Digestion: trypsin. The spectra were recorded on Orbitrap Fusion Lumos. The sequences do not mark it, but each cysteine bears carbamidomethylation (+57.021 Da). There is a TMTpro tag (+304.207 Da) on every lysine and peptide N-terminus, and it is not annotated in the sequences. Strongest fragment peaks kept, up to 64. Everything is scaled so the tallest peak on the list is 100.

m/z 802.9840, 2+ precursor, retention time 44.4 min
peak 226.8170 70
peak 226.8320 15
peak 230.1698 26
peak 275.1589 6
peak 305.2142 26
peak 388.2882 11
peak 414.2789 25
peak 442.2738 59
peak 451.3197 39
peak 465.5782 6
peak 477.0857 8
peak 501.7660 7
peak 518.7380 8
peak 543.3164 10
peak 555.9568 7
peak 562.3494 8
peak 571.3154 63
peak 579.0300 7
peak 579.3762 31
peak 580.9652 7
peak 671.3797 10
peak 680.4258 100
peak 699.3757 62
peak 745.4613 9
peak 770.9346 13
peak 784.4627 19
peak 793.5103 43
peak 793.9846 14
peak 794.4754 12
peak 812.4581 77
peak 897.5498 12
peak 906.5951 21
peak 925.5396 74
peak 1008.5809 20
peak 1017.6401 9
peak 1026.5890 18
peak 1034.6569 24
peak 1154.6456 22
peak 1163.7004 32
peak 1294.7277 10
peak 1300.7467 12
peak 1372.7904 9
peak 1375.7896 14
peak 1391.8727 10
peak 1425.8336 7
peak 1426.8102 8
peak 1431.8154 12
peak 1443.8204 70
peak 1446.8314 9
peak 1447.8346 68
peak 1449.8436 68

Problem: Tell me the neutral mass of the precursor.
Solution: Taking the proton mass 1.00728 off the m/z and then multiplying by 2 gives 1603.953 Da.

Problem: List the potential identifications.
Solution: HEQLITQK
Assignment confidence: 99%

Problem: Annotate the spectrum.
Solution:
| m/z | ion |
|---|---|
| 451.3197 | y1 |
| 579.3762 | y2 |
| 680.4258 | y3 |
| 793.5103 | y4 |
| 906.5951 | y5 |
| 1034.6569 | y6 |
| 1163.7004 | y7 |
| 442.2738 | b1 |
| 571.3154 | b2 |
| 699.3757 | b3 |
| 812.4581 | b4 |
| 925.5396 | b5 |
| 1026.5890 | b6 |
| 1154.6456 | b7 |
| 562.3494 | y2-NH3 |
| 1008.5809 | b6-H2O |
| 414.2789 | a1 |
| 543.3164 | a2 |
| 671.3797 | a3 |
| 784.4627 | a4 |
| 897.5498 | a5 |
| 793.9846 | parent-H2O++ |
| 794.4754 | parent-NH3++ |
| 305.2142 | tag ion |

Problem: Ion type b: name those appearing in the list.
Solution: b1, b2, b3, b4, b5, b6 and b7.

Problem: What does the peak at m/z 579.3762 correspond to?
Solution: The peak at m/z 579.3762 belongs to y2, i.e. the last 2 residues (QK), charge 1+.

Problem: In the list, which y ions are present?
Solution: y1, y2, y3, y4, y5, y6 and y7.